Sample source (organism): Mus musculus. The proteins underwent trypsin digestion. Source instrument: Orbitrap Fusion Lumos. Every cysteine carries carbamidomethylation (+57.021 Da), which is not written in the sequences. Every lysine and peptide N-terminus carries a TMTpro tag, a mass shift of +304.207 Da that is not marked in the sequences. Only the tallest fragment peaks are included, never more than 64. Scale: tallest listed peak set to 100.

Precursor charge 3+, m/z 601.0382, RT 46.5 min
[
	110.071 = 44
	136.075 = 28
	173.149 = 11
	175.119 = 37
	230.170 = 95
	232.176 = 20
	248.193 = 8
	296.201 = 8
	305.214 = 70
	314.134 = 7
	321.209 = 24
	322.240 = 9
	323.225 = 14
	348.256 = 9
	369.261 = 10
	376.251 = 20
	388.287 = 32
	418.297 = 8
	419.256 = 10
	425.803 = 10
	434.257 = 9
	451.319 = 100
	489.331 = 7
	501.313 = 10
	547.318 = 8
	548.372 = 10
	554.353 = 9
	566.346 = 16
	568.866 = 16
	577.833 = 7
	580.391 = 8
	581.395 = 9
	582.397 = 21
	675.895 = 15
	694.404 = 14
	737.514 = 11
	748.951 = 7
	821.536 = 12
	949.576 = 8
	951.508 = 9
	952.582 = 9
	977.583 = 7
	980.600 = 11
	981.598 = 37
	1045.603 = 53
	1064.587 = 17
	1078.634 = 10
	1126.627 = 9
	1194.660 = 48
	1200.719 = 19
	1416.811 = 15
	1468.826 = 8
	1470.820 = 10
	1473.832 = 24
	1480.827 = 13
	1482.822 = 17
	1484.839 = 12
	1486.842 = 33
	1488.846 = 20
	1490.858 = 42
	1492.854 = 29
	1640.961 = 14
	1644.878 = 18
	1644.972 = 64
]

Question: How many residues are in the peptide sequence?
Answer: 7 residues.

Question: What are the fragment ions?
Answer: 451.319 y1 +K, 566.346 y2 +D, 694.404 y3 +Q, 951.508 y5 +QE, 1064.587 y6 +L, 737.514 b1 +K, 369.261 b1++, 425.803 b2++ +L, 554.353 b4++ +QE, 675.895 b6++ +QD, 305.214 cleaved tag

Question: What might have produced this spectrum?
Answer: KLQEQDK, probability 90%

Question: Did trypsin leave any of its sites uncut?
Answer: 1: after K1.

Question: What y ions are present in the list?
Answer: y1, y2, y3, y5 and y6.

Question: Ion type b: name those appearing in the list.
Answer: b1, b2, b4 and b6.